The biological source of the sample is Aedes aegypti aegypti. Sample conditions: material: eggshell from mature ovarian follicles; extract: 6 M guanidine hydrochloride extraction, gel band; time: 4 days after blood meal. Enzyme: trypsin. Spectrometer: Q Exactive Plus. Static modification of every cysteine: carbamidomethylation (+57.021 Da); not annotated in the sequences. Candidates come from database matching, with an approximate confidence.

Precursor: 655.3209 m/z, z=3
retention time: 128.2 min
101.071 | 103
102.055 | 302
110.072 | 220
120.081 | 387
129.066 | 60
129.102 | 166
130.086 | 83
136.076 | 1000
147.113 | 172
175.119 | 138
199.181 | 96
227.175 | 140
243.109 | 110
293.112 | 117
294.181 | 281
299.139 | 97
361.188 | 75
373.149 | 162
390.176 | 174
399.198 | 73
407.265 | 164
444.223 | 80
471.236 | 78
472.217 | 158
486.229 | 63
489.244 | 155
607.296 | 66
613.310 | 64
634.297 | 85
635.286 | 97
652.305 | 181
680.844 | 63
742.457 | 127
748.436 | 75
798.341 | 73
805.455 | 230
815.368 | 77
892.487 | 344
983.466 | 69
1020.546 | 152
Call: QNFVYYEGASGNNIIFK
Chance of being right: 99%
Runners-up: nothing close
PTMs: none
Monoisotopic mass: 1962.9476 Da
Precursor error: -3.4 ppm
Cleavages seen: 12 of 16
Measured neutral mass: 1962.941 Da
Order not fixed by the main ion series: Q1-N2, G8-A9, N12-I14
Fragment ions:
mz,ion
101.071,a1
102.055,imm. E
120.081,imm. F
129.066,int(GA)
129.102,y1-H2O
130.086,y1-NH3
136.076,imm. Y
147.113,y1
199.181,int(II-CO)
227.175,int(II)
243.109,b2
293.112,int(YE)
294.181,y2
361.188,int(NFV)
373.149,b3-NH3
390.176,b3
399.198,int(GNNI)
407.265,y3
471.236,b4-H2O
472.217,b4-NH3
489.244,b4
634.297,b5-H2O
635.286,b5-NH3
652.305,b5
748.436,y6
798.341,b6-NH3
805.455,y7
815.368,b6
892.487,y8
1020.546,y10